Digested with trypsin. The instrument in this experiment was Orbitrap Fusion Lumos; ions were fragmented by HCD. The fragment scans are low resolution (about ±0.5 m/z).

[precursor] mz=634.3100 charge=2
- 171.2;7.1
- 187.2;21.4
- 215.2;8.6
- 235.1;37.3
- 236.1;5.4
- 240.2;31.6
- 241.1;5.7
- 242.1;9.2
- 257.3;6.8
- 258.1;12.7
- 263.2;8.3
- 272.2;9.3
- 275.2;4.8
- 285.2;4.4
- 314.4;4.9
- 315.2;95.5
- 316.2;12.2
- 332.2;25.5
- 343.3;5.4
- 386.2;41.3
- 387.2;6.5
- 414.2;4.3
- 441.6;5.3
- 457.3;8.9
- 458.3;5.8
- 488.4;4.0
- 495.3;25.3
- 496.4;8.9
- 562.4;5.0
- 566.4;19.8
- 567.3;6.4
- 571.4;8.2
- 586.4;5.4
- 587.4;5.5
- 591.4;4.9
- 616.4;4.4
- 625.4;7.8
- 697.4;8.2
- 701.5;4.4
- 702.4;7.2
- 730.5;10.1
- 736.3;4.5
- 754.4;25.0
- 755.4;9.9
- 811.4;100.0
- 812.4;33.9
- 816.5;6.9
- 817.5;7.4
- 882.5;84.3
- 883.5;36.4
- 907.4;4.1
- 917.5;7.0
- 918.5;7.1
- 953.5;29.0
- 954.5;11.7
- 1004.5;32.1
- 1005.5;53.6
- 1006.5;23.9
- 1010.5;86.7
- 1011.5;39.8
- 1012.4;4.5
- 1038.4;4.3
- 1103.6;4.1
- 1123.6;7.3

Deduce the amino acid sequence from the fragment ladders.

Precursor m/z = 634.3100, charge = 2+, neutral mass = 1266.605 Da.

y ions, from the C-terminus, starting at water plus a proton (19.018):
y2 275.2: +256.2 = tentatively K/Q + K/Q
y3 332.2: +57.0 = G
y4 495.3: +163.1 = Y
y5 566.4: +71.1 = A
y6 697.4: +131.0 = M
y7 754.4: +57.0 = G
y8 811.4: +57.0 = G
y9 882.5: +71.1 = A
y10 953.5: +71.0 = A
y11 1010.5: +57.0 = G
y12 1123.6: +113.1 = L/I
Step from the last y ion to MH+: 144.0 = perhaps G + S (order unknown)

Starting from a proton (1.007), the b series reads from the N-terminus:
b2 258.1: +257.1 = perhaps A + W, or E + K/Q, or R + T (order unknown)
b3 315.2: +57.1 = G
b4 386.2: +71.0 = A
b5 457.3: +71.1 = A
b(n) 571.4: +114.1 = tentatively N, or G + G
b(n) 702.4: +131.0 = M

Result: <gap 144.0>LGAAGGMAYG<gap 256.2>, incomplete where a mass is shown. L = Leu or Ile.

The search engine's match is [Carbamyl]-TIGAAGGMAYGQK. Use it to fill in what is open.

144.0 Da is [Carbamyl]-T, whose residues add up to 144.053.
256.2 Da is QK, whose residues add up to 256.154.
Peptide mass: 1266.603 Da (calculated).

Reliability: 85%
Marked peaks: 275.2 y2; 332.2 y3; 495.3 y4; 566.4 y5; 697.4 y6; 754.4 y7; 811.4 y8; 882.5 y9; 953.5 y10; 1010.5 y11; 1123.6 y12; 562.4 y12++; 258.1 b2; 315.2 b3; 386.2 b4; 457.3 b5; 571.4 b7; 702.4 b8; 257.3 y2-H2O; 240.2 b2-H2O; 918.5 b10-H2O; 1103.6 b12-H2O; 625.4 precursor-H2O++; 387.2 b4 isotope; 496.4 y4 isotope; 567.3 y5 isotope; 812.4 y8 isotope; 883.5 y9 isotope; 954.5 y10 isotope; 1011.5 y11 isotope